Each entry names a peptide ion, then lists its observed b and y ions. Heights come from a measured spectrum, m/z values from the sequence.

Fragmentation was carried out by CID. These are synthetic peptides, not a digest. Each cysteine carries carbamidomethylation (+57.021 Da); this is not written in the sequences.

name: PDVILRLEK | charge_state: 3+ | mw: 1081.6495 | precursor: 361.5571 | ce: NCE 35
#ProductMz,RelativeIntensity,Annotation
138.581,1,y2^2
147.113,61,y1
195.123,2,y3^2
213.087,100,b2
273.174,3,y4^2
276.155,4,y2
312.155,44,b3
329.716,42,y5^2
347.716,52,b6^2
389.239,9,y3
404.258,17,b7^2
425.239,19,b4
468.779,98,b8^2
538.324,3,b5
545.341,10,y4
658.425,40,y5
694.425,11,b6
771.509,21,y6
807.509,3,b7
870.577,1,y7

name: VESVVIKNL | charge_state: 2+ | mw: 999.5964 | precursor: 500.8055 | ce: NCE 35
#ProductMz,RelativeIntensity,Annotation
229.118,47,b2
244.166,1,y4^2
246.145,14,y2
293.700,1,y5^2
316.150,12,b3
343.234,1,y6^2
374.240,41,y3
378.237,12,b7^2
415.219,14,b4
435.258,24,b8^2
451.271,3,y8^2
487.324,46,y4
514.287,11,b5
586.392,62,y5
627.371,24,b6
685.461,14,y6
755.466,22,b7
772.493,100,y7
869.509,14,b8
901.535,3,y8

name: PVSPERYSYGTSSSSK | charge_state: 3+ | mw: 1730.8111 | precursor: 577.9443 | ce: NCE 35
#ProductMz,RelativeIntensity,Annotation
197.128,3,b2
204.608,1,y4^2
234.145,1,y2
248.124,1,y5^2
284.160,2,b3
298.648,1,y6^2
321.177,1,y3
327.159,1,y7^2
333.682,1,b6^2
381.213,1,b4
408.209,1,y4
408.690,1,y8^2
415.214,1,b7^2
452.206,1,y9^2
458.730,1,b8^2
495.241,1,y5
510.256,1,b5
540.261,1,b9^2
568.772,2,b10^2
596.289,1,y6
611.789,1,y11^2
619.296,1,b11^2
653.310,3,y7
666.357,1,b6
676.310,1,y12^2
706.328,1,b13^2
724.836,21,y13^2
749.844,1,b14^2
768.352,100,y14^2
793.360,1,b15^2
816.373,1,y8
817.886,12,y15^2
829.420,1,b7
903.405,1,y9
916.452,1,b8
1066.469,1,y10
1079.516,1,b9
1136.537,1,b10
1222.570,1,y11
1237.585,1,b11
1411.649,1,b13

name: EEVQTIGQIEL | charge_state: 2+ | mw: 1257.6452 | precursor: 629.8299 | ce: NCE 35
#ProductMz,RelativeIntensity,Annotation
259.092,1,b2
261.145,4,y2
358.161,4,b3
374.229,9,y3
486.219,12,b4
502.287,3,y4
559.309,100,y5
587.267,10,b5
672.393,16,y6
700.351,93,b6
757.373,4,b7
773.440,19,y7
885.431,10,b8
901.499,6,y8
998.515,13,b9
1000.567,1,y9
1127.558,5,b10
1129.610,1,y10

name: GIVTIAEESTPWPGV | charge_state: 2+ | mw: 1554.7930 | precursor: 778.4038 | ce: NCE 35
#ProductMz,RelativeIntensity,Annotation
270.181,1,b3
272.160,86,y3
371.229,3,b4
458.240,3,y4
484.313,5,b5
555.293,18,y5
555.350,18,b6
656.340,26,y6
684.393,27,b7
743.372,15,y7
813.435,9,b8
872.415,39,y8
900.467,11,b9
1001.457,19,y9
1001.515,19,b10
1072.495,43,y10
1098.568,1,b11
1185.579,4,y11
1284.647,100,b12
1286.626,6,y12
1381.700,1,b13
1438.721,1,b14

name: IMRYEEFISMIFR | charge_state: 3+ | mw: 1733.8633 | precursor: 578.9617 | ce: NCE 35
#ProductMz,RelativeIntensity,Annotation
175.119,12,y1
201.120,4,b3^2
218.139,1,y3^2
245.132,3,b2
283.660,6,y4^2
322.187,20,y2
327.176,10,y5^2
347.173,2,b5^2
383.718,12,y6^2
401.233,8,b3
411.694,8,b6^2
435.271,43,y3
457.252,9,y7^2
485.229,32,b7^2
521.773,19,y8^2
541.771,100,b8^2
564.296,49,b4
566.312,37,y4
585.287,9,b9^2
650.807,12,b10^2
653.344,94,y5
693.339,8,b5
707.349,10,b11^2
745.877,8,y11^2
766.428,20,y6
780.883,7,b12^2
811.397,5,y12^2
822.381,7,b6
913.496,16,y7
969.450,23,b7
1042.539,1,y8
1082.534,5,b8
1169.566,5,b9
1171.582,1,y9
1300.606,1,b10

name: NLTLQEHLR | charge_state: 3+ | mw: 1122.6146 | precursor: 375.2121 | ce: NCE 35
#ProductMz,RelativeIntensity,Annotation
175.119,1,y1
213.135,1,y3^2
228.134,11,b2
277.656,1,y4^2
288.203,1,y2
329.182,1,b3
341.685,2,y5^2
398.227,11,y6^2
425.262,1,y3
442.266,1,b4
448.751,100,y7^2
475.259,1,b8^2
505.293,3,y8^2
554.305,1,y4
570.325,1,b5
682.363,1,y5
699.367,1,b6
795.447,1,y6